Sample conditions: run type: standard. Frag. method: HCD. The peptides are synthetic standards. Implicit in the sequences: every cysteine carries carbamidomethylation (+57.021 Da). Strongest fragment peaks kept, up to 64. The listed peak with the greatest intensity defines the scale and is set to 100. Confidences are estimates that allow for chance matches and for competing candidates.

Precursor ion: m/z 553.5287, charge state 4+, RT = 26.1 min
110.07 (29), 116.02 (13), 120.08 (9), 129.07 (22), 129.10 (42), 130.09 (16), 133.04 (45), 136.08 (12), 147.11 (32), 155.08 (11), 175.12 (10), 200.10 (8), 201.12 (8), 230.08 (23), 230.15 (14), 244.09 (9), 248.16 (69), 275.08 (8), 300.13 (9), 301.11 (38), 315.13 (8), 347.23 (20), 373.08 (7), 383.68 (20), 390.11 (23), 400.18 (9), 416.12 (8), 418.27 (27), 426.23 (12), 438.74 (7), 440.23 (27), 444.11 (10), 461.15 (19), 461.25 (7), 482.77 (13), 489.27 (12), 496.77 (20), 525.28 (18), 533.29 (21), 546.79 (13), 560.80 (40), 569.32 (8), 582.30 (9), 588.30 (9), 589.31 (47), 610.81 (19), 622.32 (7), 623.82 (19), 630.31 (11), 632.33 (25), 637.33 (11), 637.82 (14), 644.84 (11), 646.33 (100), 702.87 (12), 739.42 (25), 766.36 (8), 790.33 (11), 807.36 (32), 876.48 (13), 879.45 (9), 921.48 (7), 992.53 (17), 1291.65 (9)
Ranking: {"AGADTHGRLLQGNICNDAVTK": "confident"}
Modified residues: only the fixed ones
Error: -0.2 ppm
Bond coverage: 15 of 20
Order taken from the database: A1-G2, T5-R8, C15-N16
Annotated peaks:
110.07 29 H immonium
116.02 13 ?
120.08 9 ?
129.07 22 b2
129.10 42 y1-H2O
130.09 16 y1-NH3
133.04 45 C(cam) immonium
136.08 12 ?
147.11 32 y1
155.08 11 ?
175.12 10 ?
200.10 8 b3
201.12 8 y4-NH3++
230.08 23 int(ND)
230.15 14 y2-H2O
244.09 9 int(GAD)
248.16 69 y2
275.08 8 int(CN)
300.13 9 int(QGN)
301.11 38 int(NDA)
315.13 8 b4
347.23 20 y3
373.08 7 ?
383.68 20 b8++
390.11 23 int(CND)
400.18 9 int(NDAV)
416.12 8 ?
418.27 27 y4
426.23 12 ?
438.74 7 ?
440.23 27 b9++
444.11 10 ?
461.15 19 int(CNDA)
461.25 7 ?
482.77 13 ?
489.27 12 ?
496.77 20 b10++
525.28 18 ?
533.29 21 y5
546.79 13 ?
560.80 40 b11++
569.32 8 ?
582.30 9 ?
588.30 9 ?
589.31 47 b12++
610.81 19 ?
622.32 7 ?
623.82 19 ?
630.31 11 y6-NH3
632.33 25 ?
637.33 11 b13-H2O++
637.82 14 b13-NH3++
644.84 11 ?
646.33 100 b13++
702.87 12 b14++
739.42 25 ?
766.36 8 b8
790.33 11 ?
807.36 32 y7
876.48 13 ?
879.45 9 b9
921.48 7 ?
992.53 17 b10
1291.65 9 b13